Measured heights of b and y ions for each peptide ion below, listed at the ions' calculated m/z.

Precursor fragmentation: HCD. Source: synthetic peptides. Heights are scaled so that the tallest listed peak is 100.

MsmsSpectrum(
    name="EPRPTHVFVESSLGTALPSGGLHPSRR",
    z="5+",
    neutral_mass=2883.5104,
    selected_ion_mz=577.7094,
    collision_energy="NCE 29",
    peak_mz=[175.119,227.103,258.156,326.686,355.194,355.197,359.685,392.891,409.219,411.738,440.249,480.257,482.754,483.765,493.925,512.932,515.305,532.288,532.291,546.614,570.293,588.833,596.809,624.352,640.325,640.339,683.841,703.387,718.363,740.383,768.894,803.445,817.432,819.418,854.936,911.478,911.482,964.500,966.523,1063.568,1063.576],
    rel=[3,1,1,1,17,17,2,1,2,1,3,1,3,10,1,1,1,100,100,1,1,10,4,8,3,3,4,7,2,2,5,1,2,3,2,1,1,1,1,1,1],
    annotation=["y1","b2","y4++","y5++","b9+++","y10+++","b6++","y11+++","b7++","y7++","y8++","b4","b8++","y9++","b13+++","b14+++","y4","b9++","y10++","b15+++","b16+++","y11++","b10++","y12++","b11++","b18+++","b12++","y14++","b6","b13++","b14++","y16++","b7","b15++","b16++","b17++","y18++","b8","y9","b9","y10"]
)

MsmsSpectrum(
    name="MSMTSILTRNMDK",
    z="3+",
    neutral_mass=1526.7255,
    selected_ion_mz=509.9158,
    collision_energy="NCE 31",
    peak_mz=[147.113,219.080,262.140,439.232,495.774,539.290,589.814,655.334,663.324,698.850,764.368,764.372,877.456,990.540,1077.572,1135.560,1178.620],
    rel=[37,38,10,6,7,28,63,57,11,100,28,28,46,17,21,4,16],
    annotation=["y1","b2","y2","y7++","y8++","y9++","y10++","y11++","y5","y12++","b7","y6","y7","y8","y9","b10","y10"]
)

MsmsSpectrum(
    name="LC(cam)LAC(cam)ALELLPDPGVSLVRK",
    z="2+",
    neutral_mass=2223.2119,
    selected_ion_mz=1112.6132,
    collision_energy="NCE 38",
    peak_mz=[147.113,274.122,303.214,387.206,458.243,602.398,689.311,855.541,1067.621,1180.705,1293.789,1422.832,1535.916],
    rel=[2,19,2,8,5,3,5,100,13,6,5,3,3],
    annotation=["y1","b2","y2","b3","b4","y5","b6","y8","y10","y11","y12","y13","y14"]
)